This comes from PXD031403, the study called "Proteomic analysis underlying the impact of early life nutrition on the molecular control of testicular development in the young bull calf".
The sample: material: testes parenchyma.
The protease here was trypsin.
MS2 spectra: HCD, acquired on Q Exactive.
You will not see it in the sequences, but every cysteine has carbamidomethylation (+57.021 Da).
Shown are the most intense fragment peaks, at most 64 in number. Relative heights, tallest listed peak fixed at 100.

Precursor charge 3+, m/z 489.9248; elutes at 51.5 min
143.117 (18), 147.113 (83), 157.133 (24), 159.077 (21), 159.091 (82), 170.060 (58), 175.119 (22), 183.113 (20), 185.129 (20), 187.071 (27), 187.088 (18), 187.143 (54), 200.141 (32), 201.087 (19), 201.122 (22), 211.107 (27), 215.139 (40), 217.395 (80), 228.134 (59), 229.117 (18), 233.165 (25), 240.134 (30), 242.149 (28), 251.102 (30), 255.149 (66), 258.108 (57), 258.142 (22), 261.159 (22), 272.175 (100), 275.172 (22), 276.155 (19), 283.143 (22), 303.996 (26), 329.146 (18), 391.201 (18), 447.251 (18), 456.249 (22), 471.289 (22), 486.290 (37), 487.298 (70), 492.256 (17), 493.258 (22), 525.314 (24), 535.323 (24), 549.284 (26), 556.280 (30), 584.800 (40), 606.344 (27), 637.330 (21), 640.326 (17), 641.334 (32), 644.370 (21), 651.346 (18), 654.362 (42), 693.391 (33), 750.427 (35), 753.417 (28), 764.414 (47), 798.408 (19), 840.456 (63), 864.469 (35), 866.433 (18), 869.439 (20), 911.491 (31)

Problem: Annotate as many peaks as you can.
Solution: y1 (147.113) | y2 (275.172) | y4 (525.314) | y5 (654.362) | y6 (753.417) | y7 (840.456) | y8 (911.491) | y8^2 (456.249) | y10^2 (549.284) | y11^2 (584.800) | y12^2 (641.334) | y2-17 (258.142) | y5-17 (637.330) | y8-18^2 (447.251) | a2 (272.175) | int(LAG) (242.149) | int(AGE) (258.108) | int(AGEA) (329.146) | imm W (159.091)

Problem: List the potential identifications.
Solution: WLAGEASVEHLQK (confident, 99%)

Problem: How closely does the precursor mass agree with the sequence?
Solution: By calculation the m/z is 489.9245, which means an error of +0.5 ppm.

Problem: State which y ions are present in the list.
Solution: y1, y2, y4, y5, y6, y7, y8, y10, y11 and y12.